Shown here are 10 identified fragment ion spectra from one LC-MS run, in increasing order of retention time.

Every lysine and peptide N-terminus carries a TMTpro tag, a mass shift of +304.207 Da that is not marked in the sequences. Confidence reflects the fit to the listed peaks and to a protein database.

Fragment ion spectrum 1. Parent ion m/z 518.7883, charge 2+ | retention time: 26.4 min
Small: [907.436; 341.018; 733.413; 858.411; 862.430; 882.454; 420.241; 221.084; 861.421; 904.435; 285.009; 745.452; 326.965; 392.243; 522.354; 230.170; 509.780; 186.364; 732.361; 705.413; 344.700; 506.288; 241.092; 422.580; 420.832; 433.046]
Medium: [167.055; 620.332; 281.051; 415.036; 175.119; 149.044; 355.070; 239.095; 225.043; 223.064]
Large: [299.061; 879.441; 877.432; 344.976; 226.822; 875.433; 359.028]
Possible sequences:
- SGGNLER	0.90
Modifications: only the fixed ones
Formula: C36[13C]7H74N12[15N]2O15
Precursor error: -1.3 ppm
Intensity explained: 8%
Stretches of unproven order: none
Peak annotations:
175.12  y1
392.24  b1
506.29  b3
620.33  b4
733.41  b5
509.78  prec-H2O 2+

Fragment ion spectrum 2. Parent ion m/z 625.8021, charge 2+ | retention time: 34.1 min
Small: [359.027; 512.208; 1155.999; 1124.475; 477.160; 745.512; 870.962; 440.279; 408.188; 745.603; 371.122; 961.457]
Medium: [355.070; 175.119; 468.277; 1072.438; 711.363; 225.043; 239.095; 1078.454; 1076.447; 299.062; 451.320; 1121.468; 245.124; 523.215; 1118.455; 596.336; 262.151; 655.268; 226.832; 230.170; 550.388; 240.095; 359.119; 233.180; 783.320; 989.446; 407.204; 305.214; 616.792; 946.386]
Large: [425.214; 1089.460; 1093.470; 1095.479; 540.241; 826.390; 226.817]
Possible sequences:
- YQDDYSR	0.99
Modifications: only the fixed ones
Formula: C48[13C]7H80N12[15N]2O19
Precursor error: -0.3 ppm
Intensity explained: 41%
Stretches of unproven order: none
Peak annotations:
175.12  y1
262.15  y2
425.21  y3
540.24  y4
655.27  y5
783.32  y6
468.28  b1
596.34  b2
711.36  b3
826.39  b4
989.45  b5
245.12  y2-NH3
407.20  y3-H2O
408.19  y3-NH3
523.22  y4-NH3
440.28  a1
961.46  a5
616.79  prec-H2O 2+
359.12  QDD internal
305.21  cleaved tag

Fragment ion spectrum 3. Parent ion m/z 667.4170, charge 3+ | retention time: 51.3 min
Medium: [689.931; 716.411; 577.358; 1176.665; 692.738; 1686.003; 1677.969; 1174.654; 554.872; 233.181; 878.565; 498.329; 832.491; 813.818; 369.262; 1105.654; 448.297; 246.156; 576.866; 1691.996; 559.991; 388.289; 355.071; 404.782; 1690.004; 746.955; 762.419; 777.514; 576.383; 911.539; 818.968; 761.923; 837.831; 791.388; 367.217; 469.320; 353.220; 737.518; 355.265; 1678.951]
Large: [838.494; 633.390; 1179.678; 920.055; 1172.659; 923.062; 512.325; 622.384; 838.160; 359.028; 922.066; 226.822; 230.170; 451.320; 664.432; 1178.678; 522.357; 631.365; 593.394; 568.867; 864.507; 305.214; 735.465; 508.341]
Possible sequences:
- KASQIEINGK	0.99
Modifications: only the fixed ones
Formula: C70[13C]21H157N17[15N]6O25
Precursor error: +2.2 ppm
Intensity explained: 28%
Stretches of unproven order: none
Peak annotations:
451.32  y1
508.34  y2
622.38  y3
735.47  y4
864.51  y5
1105.65  y7
737.52  b1
369.26  b1 2+
404.78  b2 2+
448.30  b3 2+
512.33  b4 2+
568.87  b5 2+
633.39  b6 2+
689.93  b7 2+
746.96  b8 2+
878.57  b3-NH3
305.21  cleaved tag

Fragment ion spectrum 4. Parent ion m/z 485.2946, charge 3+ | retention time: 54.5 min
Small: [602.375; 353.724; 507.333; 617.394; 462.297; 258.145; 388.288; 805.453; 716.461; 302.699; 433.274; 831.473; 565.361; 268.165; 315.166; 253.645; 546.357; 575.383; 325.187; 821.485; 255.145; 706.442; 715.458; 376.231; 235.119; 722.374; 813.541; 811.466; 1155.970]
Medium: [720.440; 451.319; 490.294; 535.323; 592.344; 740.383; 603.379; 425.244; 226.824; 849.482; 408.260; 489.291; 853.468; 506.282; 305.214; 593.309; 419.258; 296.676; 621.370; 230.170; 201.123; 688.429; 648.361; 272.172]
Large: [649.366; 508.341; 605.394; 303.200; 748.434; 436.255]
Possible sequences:
- MVGGVTPGK	0.99
Modifications: only the fixed ones
Formula: C52[13C]14H114N12[15N]4O17S
Precursor error: +0.0 ppm
Intensity explained: 74%
Stretches of unproven order: none
Peak annotations:
451.32  y1
508.34  y2
605.39  y3
303.20  y3 2+
706.44  y4
353.72  y4 2+
436.26  b1
535.32  b2
592.34  b3
649.37  b4
748.43  b5
849.48  b6
688.43  y4-H2O
831.47  b6-H2O
408.26  a1
507.33  a2
621.37  a4
720.44  a5
821.49  a6
201.12  VT internal
258.15  GVT internal
315.17  GGVT internal
305.21  cleaved tag
Likely also present: NAIIFSPHPR (3+, m/z 485.95): y2 272.17, b2 490.29, y4 506.28, b3 603.38, b4 716.46, y6 740.38, y7 853.47

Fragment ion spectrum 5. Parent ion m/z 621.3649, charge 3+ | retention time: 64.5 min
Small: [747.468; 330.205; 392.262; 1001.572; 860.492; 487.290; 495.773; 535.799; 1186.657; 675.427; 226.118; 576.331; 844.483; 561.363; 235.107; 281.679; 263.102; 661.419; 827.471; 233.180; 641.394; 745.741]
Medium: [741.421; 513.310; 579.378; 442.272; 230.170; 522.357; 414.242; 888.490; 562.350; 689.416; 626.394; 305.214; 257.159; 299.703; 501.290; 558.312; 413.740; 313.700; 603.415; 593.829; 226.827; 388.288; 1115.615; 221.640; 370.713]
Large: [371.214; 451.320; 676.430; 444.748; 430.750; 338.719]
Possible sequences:
- HAIDFLNAPQK	0.99
Modifications: only the fixed ones
Formula: C73[13C]14H138N18[15N]4O22
Precursor error: +1.2 ppm
Intensity explained: 77%
Stretches of unproven order: none
Peak annotations:
451.32  y1
579.38  y2
676.43  y3
338.72  y3 2+
747.47  y4
442.27  b1
221.64  b1 2+
513.31  b2
257.16  b2 2+
626.39  b3
313.70  b3 2+
741.42  b4
371.21  b4 2+
888.49  b5
444.75  b5 2+
1001.57  b6
501.29  b6 2+
1115.62  b7
558.31  b7 2+
1186.66  b8
593.83  b8 2+
562.35  y2-NH3
281.68  y2-NH3 2+
330.21  y3-NH3 2+
844.48  y5-NH3
860.49  a5
226.12  PQ internal
235.11  DF-CO internal
263.10  DF internal
305.21  cleaved tag

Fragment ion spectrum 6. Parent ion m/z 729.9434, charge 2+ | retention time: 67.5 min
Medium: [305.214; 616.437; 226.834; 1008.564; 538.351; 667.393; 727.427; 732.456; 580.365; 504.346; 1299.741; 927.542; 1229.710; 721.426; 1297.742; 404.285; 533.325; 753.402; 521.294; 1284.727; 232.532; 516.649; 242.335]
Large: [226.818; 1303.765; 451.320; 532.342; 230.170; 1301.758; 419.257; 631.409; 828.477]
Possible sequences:
- NLVTFEK	0.99
Modifications: only the fixed ones
Formula: C55[13C]14H113N11[15N]4O18
Precursor error: -1.1 ppm
Intensity explained: 43%
Stretches of unproven order: none
Peak annotations:
451.32  y1
580.37  y2
727.43  y3
828.48  y4
927.54  y5
419.26  b1
532.34  b2
631.41  b3
732.46  b4
1008.56  b6
504.35  a2
721.43  prec-NH3 2+
305.21  cleaved tag

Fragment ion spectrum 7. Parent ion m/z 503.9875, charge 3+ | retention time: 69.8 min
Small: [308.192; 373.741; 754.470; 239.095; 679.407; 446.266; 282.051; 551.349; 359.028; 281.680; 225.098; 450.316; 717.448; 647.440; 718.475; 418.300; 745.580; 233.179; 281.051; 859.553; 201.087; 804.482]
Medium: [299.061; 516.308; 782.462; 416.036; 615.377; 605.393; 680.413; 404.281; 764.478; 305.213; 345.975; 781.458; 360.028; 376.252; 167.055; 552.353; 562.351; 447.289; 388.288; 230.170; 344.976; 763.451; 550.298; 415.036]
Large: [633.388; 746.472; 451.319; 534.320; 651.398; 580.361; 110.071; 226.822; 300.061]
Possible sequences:
- AASVLLAEK	0.99
Modifications: only the fixed ones
Formula: C56[13C]14H122N12[15N]4O19
Precursor error: -1.1 ppm
Intensity explained: 59%
Stretches of unproven order: none
Peak annotations:
451.32  y1
580.36  y2
651.40  y3
764.48  y4
376.25  b1
447.29  b2
534.32  b3
633.39  b4
746.47  b5
859.55  b6
562.35  y2-H2O
281.68  y2-H2O 2+
373.74  y4-H2O 2+
516.31  b3-H2O
615.38  b4-H2O
605.39  a4
718.48  a5
201.09  AE internal
305.21  cleaved tag

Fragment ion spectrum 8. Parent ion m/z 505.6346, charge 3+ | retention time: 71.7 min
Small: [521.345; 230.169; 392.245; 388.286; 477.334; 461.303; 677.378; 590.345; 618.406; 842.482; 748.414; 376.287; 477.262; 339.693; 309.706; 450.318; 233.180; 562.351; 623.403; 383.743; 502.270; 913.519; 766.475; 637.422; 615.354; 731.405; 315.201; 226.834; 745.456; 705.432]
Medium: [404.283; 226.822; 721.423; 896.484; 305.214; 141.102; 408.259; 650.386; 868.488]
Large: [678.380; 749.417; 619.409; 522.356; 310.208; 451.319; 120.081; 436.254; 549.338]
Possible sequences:
- MIEAFPAK	0.99
Modifications: only the fixed ones
Formula: C58[13C]14H117N11[15N]4O17S
Precursor error: -0.3 ppm
Intensity explained: 86%
Stretches of unproven order: none
Peak annotations:
451.32  y1
522.36  y2
619.41  y3
310.21  y3 2+
766.48  y4
383.74  y4 2+
436.25  b1
549.34  b2
678.38  b3
749.42  b4
896.48  b5
731.41  b4-H2O
408.26  a1
521.35  a2
650.39  a3
721.42  a4
868.49  a5
120.08  Imm-F
305.21  cleaved tag

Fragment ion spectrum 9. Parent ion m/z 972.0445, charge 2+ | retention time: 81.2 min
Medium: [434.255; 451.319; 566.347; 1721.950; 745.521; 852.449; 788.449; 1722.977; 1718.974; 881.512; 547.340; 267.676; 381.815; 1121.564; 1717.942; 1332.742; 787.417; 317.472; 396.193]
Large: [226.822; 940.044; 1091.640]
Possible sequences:
- EIGM[Oxidation]TPLALMDK	0.99
Modifications: oxidation on M4
Formula: C73[13C]14H149N15[15N]4O25S2
Precursor error: -1.0 ppm
Intensity explained: 51%
Stretches of unproven order: G3-T5, P6-L7, A8-M10
Peak annotations:
451.32  y1
566.35  y2
881.51  y5
1091.64  y7
434.26  b1
547.34  b2
852.45  b5
1332.74  y10-CH4SO
788.45  b5-CH4SO
940.04  prec-CH4SO 2+

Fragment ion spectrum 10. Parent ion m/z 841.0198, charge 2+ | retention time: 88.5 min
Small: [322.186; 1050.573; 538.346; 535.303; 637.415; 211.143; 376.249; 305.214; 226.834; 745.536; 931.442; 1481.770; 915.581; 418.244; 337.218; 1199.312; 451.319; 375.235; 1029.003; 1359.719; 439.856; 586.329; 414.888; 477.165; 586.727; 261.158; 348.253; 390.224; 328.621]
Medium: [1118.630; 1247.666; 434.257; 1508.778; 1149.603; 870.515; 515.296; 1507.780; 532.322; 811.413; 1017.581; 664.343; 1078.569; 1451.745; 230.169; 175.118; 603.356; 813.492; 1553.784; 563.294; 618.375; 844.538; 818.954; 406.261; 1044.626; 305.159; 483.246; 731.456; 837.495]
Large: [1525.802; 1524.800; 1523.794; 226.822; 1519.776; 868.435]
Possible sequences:
- ALELLAEVSK	0.90
Modifications: only the fixed ones
Formula: C64[13C]14H135N13[15N]4O22
Precursor error: -4.1 ppm
Intensity explained: 7%
Stretches of unproven order: L2-E3
Peak annotations:
451.32  y1
538.35  y2
637.42  y3
837.50  y5
376.25  b1
618.38  b3
731.46  b4
844.54  b5
915.58  b6
1044.63  b7
348.25  a1
305.21  cleaved tag
Likely also present: EETFGPLAPLFR (2+, m/z 840.97): y1 175.12, y2 322.19, y4 532.32, b2 563.29, y5 603.36, b3 664.34, b4 811.41, y7 813.49, b5 868.44, y8 870.52, y9 1017.58, b7 1078.57, y10 1118.63, b8 1149.60, y11 1247.67

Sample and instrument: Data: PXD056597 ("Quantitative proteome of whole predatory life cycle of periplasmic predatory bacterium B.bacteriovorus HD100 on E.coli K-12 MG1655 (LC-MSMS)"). The sample comes from Bdellovibrio bacteriovorus HD100. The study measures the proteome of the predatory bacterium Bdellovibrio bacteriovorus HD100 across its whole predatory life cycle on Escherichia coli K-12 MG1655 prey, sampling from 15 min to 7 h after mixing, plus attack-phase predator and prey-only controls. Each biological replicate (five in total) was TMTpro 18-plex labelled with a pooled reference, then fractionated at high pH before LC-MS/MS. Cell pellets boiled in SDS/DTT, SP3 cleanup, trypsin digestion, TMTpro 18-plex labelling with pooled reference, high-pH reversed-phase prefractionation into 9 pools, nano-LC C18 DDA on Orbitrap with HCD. Conditions of this sample: strain: HD100 and K-12 MG1655; material: cell pellet; genotype: wild type; medium: Ca/HEPES buffer. Peptides were produced with trypsin as the protease. Acquisition was done on Orbitrap Fusion Lumos.